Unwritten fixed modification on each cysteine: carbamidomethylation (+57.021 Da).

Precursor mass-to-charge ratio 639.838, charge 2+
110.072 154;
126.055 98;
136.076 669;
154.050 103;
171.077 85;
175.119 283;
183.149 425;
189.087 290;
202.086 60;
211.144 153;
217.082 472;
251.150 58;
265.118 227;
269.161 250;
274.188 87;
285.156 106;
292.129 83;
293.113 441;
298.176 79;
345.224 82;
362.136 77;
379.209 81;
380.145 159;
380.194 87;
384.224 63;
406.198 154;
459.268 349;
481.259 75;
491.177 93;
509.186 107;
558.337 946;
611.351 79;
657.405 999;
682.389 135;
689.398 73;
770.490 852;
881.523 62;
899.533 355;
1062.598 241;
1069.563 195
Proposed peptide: SEYQ(deam)LVVNAVR (99%)
Mods: deamidation on Q4
Calculated monoisotopic mass: 1277.6616 Da
Cleavages seen: 9 of 10
Protein's organism: Homo sapiens
Peak assignments: y6 657.405, y5 558.337, y7 770.490, imm(Y) 136.076, b2 217.082, int(EY) 293.113, y8 899.533, y4 459.268, a2 189.087, y1 175.119, y9 1062.598, int(EY-CO) 265.118, b3 380.145, int(YQ(deam)L) 406.198, b4 509.186, int(VNA) 285.156, b4-H2O 491.177, y2 274.188, y3 345.224, b3-H2O 362.136, int(VVNA) 384.224
Another precursor seems to contribute: PLSSNVATLQHL, 2+, precursor 640.35. Ions: b2 211.144, y2 269.161, b3 298.176, y5 611.351, y6 682.389, y10 1069.563

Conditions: The biological source of the sample is Homo sapiens. Proteins were proteolysed with trypsin. Fragmented by HCD.